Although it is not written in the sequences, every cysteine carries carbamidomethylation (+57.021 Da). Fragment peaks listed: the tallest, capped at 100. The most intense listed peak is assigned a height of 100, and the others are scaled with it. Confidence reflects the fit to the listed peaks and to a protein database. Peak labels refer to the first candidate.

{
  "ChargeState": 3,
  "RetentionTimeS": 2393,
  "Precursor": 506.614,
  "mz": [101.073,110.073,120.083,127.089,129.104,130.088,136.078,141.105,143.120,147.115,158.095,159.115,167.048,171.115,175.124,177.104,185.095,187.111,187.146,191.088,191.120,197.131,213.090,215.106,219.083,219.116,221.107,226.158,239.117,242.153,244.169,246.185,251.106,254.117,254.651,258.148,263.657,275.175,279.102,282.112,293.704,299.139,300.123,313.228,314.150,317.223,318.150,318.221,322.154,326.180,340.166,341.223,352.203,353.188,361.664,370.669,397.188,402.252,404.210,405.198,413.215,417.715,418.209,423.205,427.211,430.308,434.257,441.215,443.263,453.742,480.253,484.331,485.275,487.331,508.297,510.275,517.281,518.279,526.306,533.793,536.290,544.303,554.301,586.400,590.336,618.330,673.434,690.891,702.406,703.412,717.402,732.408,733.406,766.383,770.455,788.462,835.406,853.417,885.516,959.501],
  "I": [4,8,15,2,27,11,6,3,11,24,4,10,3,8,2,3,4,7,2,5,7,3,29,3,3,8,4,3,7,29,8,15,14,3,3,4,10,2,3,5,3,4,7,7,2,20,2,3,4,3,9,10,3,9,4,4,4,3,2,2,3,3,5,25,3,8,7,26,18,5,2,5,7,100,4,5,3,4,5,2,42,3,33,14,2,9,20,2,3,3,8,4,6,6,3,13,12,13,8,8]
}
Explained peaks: y(1) at 147.115, y(2) at 275.175, y(4) at 487.331, y(4)++ at 244.169, y(6) at 733.406, y(8) at 959.501, y(8)++ at 480.253, y(9)++ at 544.303, b(2) at 219.083, b(3) at 318.150, y(1)-H2O at 129.104, y(1)-NH3 at 130.088, y(2)-NH3 at 258.148, a(2) at 191.088, internal-VIQ at 341.223, imm. Q at 101.073
Possible sequences:
1. M(+15.99)AVIKPEMDVIQK 99%
Modifications: oxidation on M1 | Theoretical neutral mass: 1516.7993 Da | Matched intensity: 25% | Bond coverage: 8 of 12 | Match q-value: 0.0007 | From protein: Membrane protein insertase YidC (yidC, A0AAW8R8J6) | Protein positions: 92-104 | Residues whose order the peaks leave open: M1-A2, P6-E7, M8-D9, V10-I11

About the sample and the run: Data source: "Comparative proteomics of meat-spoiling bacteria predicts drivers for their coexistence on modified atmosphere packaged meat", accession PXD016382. Experimental condition: material: bacterial cells; medium: meat simulation medium; time: exponential growth phase. Enzymatic digestion was performed using trypsin. Acquisition: HCD on Q Exactive HF-X.